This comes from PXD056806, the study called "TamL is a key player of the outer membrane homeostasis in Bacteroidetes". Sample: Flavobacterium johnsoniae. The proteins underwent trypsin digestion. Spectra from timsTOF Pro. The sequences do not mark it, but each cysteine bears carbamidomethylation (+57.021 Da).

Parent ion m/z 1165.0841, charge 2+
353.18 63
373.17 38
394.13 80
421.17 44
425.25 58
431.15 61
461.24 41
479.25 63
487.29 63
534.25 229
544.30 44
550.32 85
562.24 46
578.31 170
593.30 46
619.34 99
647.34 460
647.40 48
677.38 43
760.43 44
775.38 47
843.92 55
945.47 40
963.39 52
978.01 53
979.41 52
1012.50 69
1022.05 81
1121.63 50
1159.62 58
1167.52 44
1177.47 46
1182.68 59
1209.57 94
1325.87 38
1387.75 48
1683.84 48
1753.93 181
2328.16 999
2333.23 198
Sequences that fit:
- YEQLLPYVLPYENAENAFR (confidence 40%)
- YEQLLPYVLPYQNAENAFR isolated at M+1 (confidence 20%)
Matched peaks for the leading candidate:
353.18 63 unassigned
373.17 38 unassigned
394.13 80 unassigned
421.17 44 b3
425.25 58 unassigned
431.15 61 unassigned
461.24 41 unassigned
479.25 63 unassigned
487.29 63 unassigned
534.25 229 b4
544.30 44 unassigned
550.32 85 unassigned
562.24 46 unassigned
578.31 170 unassigned
593.30 46 unassigned
619.34 99 a5
647.34 460 b5
647.40 48 unassigned
677.38 43 unassigned
760.43 44 unassigned
775.38 47 unassigned
843.92 55 unassigned
945.47 40 unassigned
963.39 52 unassigned
978.01 53 unassigned
979.41 52 unassigned
1012.50 69 unassigned
1022.05 81 unassigned
1121.63 50 unassigned
1159.62 58 unassigned
1167.52 44 unassigned
1177.47 46 unassigned
1182.68 59 unassigned
1209.57 94 unassigned
1325.87 38 unassigned
1387.75 48 unassigned
1683.84 48 unassigned
1753.93 181 unassigned
2328.16 999 unassigned
2333.23 198 unassigned